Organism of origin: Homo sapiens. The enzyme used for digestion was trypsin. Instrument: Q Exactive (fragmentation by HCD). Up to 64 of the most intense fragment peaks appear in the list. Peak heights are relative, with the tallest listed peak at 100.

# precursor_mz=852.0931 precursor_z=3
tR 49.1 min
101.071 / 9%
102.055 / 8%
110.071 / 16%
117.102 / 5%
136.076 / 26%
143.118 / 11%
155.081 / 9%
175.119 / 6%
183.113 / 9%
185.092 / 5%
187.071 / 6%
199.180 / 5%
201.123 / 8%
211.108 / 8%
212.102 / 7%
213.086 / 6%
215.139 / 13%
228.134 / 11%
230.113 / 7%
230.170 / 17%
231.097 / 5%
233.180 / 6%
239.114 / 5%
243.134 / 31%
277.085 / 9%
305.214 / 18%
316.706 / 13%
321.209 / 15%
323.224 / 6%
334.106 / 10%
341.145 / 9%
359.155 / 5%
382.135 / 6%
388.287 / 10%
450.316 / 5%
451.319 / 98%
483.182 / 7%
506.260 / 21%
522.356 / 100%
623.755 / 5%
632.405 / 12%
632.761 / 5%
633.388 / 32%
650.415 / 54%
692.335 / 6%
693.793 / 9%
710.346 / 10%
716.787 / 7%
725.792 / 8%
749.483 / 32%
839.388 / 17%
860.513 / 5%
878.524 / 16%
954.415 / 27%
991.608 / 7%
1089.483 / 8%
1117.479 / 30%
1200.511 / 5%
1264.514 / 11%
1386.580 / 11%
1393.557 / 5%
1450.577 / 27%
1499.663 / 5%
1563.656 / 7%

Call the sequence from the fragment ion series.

Precursor m/z = 852.0931, charge = 3+, neutral mass = 2553.257 Da.

y ions in order from the C-terminus, measured from water plus a proton (19.018):
y1 451.319: +432.301 = K(+304.21)
y2 522.356: +71.037 = A
y3 650.415: +128.059 = Q
y4 749.483: +99.068 = V
y5 878.524: +129.041 = E
y6 991.608: +113.084 = L/I
Final y -> MH+: 1562.66 = residues not identified by this step

b ions read from the N-terminal end; the starting point is a proton (1.007):
b? 230.113: +229.106 = tentatively Q + T, order unknown
b? 359.155: +129.042 = E
b? 710.346: +351.191 = residues not identified by this step
b? 839.388: +129.042 = E
b? 954.415: +115.027 = D
b? 1117.479: +163.064 = Y
b? 1264.514: +147.035 = M(+15.99)
b? 1393.557: +129.043 = E
b? 1450.577: +57.020 = G
b? 1563.656: +113.079 = L/I

So far the sequence reads [229.106 Da]E[351.191 Da]EDYM[+15.9949]EGLLEVQAK[+304.2071], with masses in place of the unread parts. L = Leu or Ile.

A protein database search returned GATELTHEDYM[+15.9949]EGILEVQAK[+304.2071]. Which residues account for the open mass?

229.106 = GAT (calculated 229.106)
351.191 = LTH (calculated 351.191)
Calculated mass 2553.259 Da; observed 2553.257 Da.

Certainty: 99%
Peak annotations: 101.071: a_2, 102.055: E immonium, 110.071: H immonium, 136.076: Y immonium, 187.071: int(EG), 212.102: b_3-18, 213.086: int(TE-18), 215.139: int(LT), 228.134: int(VQ), 230.113: b_3, 231.097: int(TE), 239.114: int(TH), 243.134: int(EL), 277.085: int(M[+15.9949]E), 305.214: whole tag, 334.106: int(M[+15.9949]EG), 341.145: b_4-18, 359.155: b_4, 382.135: int(HED), 451.319: y_1, 483.182: int(THED), 522.356: y_2, 623.755: b_11-18(2+), 632.405: y_3-18, 632.761: b_11(2+), 633.388: y_3-17, 650.415: y_3, 692.335: b_7-18, 710.346: b_7, 716.787: b_13-18(2+), 725.792: b_13(2+), 749.483: y_4, 839.388: b_8, 860.513: y_5-18, 878.524: y_5, 954.415: b_9, 991.608: y_6, 1089.483: a_10, 1117.479: b_10, 1200.511: b_11-64, 1264.514: b_11, 1386.580: b_13-64, 1393.557: b_12, 1450.577: b_13, 1499.663: b_14-64, 1563.656: b_14